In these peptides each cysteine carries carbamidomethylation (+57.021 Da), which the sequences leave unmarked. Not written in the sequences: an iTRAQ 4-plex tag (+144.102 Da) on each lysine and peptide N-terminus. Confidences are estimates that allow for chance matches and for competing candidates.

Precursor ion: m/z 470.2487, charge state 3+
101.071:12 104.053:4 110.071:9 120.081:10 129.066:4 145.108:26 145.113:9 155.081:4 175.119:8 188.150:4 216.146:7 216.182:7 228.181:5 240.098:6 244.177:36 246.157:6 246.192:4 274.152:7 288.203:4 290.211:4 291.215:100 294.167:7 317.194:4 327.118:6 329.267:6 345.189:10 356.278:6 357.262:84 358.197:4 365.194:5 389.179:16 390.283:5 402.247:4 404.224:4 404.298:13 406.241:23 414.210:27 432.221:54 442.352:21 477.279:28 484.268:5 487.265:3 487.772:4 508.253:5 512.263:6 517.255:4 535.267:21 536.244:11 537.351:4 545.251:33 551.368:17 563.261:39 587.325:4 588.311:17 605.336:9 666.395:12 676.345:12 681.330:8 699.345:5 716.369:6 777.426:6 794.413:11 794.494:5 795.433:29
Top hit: AESMLQQADK (confidence 99%)
PTMs: only the fixed ones; Calculated monoisotopic mass: 1407.7271 Da; Precursor mass error: -2.0 ppm; Intensity explained: 52%; Bonds covered: 9 of 9; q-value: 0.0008; From protein: Plastin-3 (Pls3, Q99K51); Precursor neutral mass: 1407.724 Da
Fragment matches:
y1	291.22
b3	432.22
b4	563.26
b4-H2O	545.25
y3	477.28
b3-H2O	414.21
intact tag	145.11
y2	406.24
a4	535.27
y4-NH3	588.31
imm Q	101.07
b5	676.35
b2	345.19
y4	605.34
b1	216.15
y4-H2O^2	294.17
y5-NH3	716.37
y4-H2O	587.33
a1	188.15
a3	404.22
imm M	104.05
a2	317.19
y5-H2O^2	358.20

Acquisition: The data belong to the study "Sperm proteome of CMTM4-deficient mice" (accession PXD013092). The sample was prepared from Mus musculus. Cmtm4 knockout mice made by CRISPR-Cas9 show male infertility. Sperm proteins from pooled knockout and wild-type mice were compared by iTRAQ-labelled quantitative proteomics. The sample: material: sperm; itraq mix: Cmtm4 knockout and wild type. The protein sample was treated with trypsin for digestion. Note that the instrument was Q Exactive.